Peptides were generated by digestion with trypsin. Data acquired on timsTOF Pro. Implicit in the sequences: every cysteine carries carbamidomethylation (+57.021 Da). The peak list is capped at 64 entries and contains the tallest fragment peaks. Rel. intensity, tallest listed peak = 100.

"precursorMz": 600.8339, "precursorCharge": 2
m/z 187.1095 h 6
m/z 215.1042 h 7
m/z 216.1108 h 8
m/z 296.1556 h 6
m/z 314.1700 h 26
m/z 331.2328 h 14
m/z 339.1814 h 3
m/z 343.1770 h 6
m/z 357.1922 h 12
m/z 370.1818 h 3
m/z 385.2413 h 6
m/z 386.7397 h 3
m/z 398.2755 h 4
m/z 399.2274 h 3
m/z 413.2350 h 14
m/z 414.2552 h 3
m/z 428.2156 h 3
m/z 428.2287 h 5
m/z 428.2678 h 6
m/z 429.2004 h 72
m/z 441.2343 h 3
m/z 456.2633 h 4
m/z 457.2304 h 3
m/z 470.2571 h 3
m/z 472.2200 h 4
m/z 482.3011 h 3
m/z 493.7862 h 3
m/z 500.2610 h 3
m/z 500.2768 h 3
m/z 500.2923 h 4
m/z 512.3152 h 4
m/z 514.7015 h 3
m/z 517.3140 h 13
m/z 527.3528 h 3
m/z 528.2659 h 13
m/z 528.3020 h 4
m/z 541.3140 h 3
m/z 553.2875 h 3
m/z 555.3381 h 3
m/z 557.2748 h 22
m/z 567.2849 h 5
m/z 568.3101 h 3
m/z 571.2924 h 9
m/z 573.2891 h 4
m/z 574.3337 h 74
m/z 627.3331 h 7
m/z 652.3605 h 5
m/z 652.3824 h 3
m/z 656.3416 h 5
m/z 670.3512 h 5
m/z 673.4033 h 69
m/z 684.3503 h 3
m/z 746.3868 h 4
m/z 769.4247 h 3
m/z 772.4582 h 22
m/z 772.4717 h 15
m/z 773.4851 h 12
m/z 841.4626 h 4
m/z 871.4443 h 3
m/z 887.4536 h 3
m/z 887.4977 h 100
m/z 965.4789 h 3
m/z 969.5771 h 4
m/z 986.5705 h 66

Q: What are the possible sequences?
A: DVVDVVGWLAK
Match confidence: near certain

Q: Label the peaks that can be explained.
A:
* 331.2328 = y3
* 517.3140 = y4
* 574.3337 = y5
* 673.4033 = y6
* 772.4717 = y7
* 386.7397 = y7(2+)
* 887.4977 = y8
* 986.5705 = y9
* 493.7862 = y9(2+)
* 215.1042 = b2
* 314.1700 = b3
* 429.2004 = b4
* 528.2659 = b5
* 627.3331 = b6
* 684.3503 = b7
* 500.2923 = y4-NH3
* 296.1556 = b3-H2O
* 187.1095 = a2
* 343.1770 = internal VGW
* 357.1922 = internal GWL
* 428.2287 = internal GWLA
* 456.2633 = internal VGWL

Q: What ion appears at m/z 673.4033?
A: The peak at m/z 673.4033 is y6: the last 6 residues (VGWLAK), charge 1+.